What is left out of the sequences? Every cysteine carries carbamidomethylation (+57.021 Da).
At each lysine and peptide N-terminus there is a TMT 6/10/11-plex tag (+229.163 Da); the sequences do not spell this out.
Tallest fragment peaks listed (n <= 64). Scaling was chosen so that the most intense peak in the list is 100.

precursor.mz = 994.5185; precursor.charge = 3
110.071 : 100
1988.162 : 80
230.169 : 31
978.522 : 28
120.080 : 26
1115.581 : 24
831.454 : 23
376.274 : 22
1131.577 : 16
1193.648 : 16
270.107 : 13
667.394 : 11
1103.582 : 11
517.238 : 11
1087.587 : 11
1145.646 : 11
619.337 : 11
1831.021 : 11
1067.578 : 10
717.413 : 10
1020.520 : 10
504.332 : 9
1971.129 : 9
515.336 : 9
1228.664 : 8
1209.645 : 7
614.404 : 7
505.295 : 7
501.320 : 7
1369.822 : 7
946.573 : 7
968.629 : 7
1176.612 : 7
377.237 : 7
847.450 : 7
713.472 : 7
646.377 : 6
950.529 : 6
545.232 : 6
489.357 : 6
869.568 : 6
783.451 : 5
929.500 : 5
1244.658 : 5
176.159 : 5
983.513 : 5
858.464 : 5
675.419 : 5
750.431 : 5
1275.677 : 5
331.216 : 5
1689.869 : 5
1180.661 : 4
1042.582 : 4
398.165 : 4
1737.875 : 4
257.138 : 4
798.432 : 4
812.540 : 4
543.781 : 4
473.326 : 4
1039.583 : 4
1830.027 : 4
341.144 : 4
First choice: TLAMANFHLP[Oxidation]GDAGFPLNAMYQK (strong, 85%) / TLAMANFH[Oxidation]LPGDAGFPLNAMYQK (very weak, 10%)
The fragments leave the site open.
Modified residues: oxidation on P10
Monoisotopic mass: 2980.5345 Da
Mass error: -0.3 ppm
Cleavages seen: 14 of 22
Protein's organism: Nematostella vectensis
Precursor neutral mass: 2980.534 Da
Annotated peaks (top candidate):
110.071 : 100 "immonium H"
1988.162 : 80 "?"
230.169 : 31 "intact tag"
978.522 : 28 "b7"
120.080 : 26 "immonium F"
1115.581 : 24 "b8"
831.454 : 23 "b6"
376.274 : 22 "y1"
1131.577 : 16 "?"
1193.648 : 16 "y8"
270.107 : 13 "?"
667.394 : 11 "y3"
1103.582 : 11 "?"
517.238 : 11 "?"
1087.587 : 11 "a8"
1145.646 : 11 "?"
619.337 : 11 "?"
1831.021 : 11 "?"
1067.578 : 10 "?"
717.413 : 10 "b5"
1020.520 : 10 "?"
504.332 : 9 "y2"
1971.129 : 9 "?"
515.336 : 9 "b3"
1228.664 : 8 "b9"
1209.645 : 7 "?"
614.404 : 7 "?"
505.295 : 7 "?"
501.320 : 7 "?"
1369.822 : 7 "?"
946.573 : 7 "?"
968.629 : 7 "?"
1176.612 : 7 "y8-NH3"
377.237 : 7 "?"
847.450 : 7 "?"
713.472 : 7 "?"
646.377 : 6 "b4"
950.529 : 6 "a7"
545.232 : 6 "?"
489.357 : 6 "?"
869.568 : 6 "?"
783.451 : 5 "?"
929.500 : 5 "?"
1244.658 : 5 "?"
176.159 : 5 "?"
983.513 : 5 "y6"
858.464 : 5 "?"
675.419 : 5 "?"
750.431 : 5 "?"
1275.677 : 5 "?"
331.216 : 5 "b1"
1689.869 : 5 "?"
1180.661 : 4 "?"
1042.582 : 4 "?"
398.165 : 4 "?"
1737.875 : 4 "?"
257.138 : 4 "?"
798.432 : 4 "y4"
812.540 : 4 "?"
543.781 : 4 "?"
473.326 : 4 "?"
1039.583 : 4 "?"
1830.027 : 4 "?"
341.144 : 4 "?"

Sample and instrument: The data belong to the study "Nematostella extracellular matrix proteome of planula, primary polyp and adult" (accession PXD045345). organism=Nematostella vectensis. Sample details: material: decellularized mesoglea (extracellular matrix). The digest was prepared with trypsin. MS instrument: Q Exactive.